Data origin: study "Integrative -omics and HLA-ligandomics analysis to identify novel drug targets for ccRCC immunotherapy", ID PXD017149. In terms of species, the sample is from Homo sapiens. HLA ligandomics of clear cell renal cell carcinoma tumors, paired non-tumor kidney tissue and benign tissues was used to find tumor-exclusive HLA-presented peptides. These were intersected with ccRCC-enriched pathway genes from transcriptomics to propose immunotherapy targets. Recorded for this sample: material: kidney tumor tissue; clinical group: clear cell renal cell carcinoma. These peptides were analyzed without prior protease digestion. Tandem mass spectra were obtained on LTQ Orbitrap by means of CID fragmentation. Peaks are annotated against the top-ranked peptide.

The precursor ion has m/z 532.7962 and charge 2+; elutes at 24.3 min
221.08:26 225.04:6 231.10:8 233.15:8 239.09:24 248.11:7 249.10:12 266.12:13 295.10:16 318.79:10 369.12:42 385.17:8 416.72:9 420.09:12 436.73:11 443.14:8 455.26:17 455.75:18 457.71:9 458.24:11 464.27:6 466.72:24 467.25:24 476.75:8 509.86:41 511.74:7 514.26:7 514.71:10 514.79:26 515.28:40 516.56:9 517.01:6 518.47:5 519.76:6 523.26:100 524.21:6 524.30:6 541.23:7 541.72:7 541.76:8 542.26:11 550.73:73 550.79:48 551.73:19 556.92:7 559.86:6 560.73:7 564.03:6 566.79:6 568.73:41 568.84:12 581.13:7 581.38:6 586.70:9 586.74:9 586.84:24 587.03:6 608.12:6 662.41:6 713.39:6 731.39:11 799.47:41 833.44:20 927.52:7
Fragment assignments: {"233.15": "y2", "662.41": "y6", "799.47": "y7", "927.52": "y8", "464.27": "y8²⁺", "266.12": "b2", "731.39": "b6", "416.72": "b7²⁺", "467.25": "b8²⁺", "455.26": "y8-H2O²⁺", "455.75": "y8-NH3²⁺", "248.11": "b2-H2O", "249.10": "b2-NH3", "385.17": "b3-H2O", "514.26": "b4-NH3", "713.39": "b6-H2O", "458.24": "b8-H2O²⁺"}
Proposed peptide: HQHKSITTL (very high, 99%)
Calculated monoisotopic mass: 1063.5774 Da
Precursor mass error: +0.4 ppm
Intensity explained: 21%
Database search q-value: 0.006
Source protein: E3 ubiquitin-protein ligase SIAH1 (SIAH1, Q8IUQ4)
Species: Homo sapiens
Measured neutral mass: 1063.578 Da
Order not fixed by the main ion series: K4-I6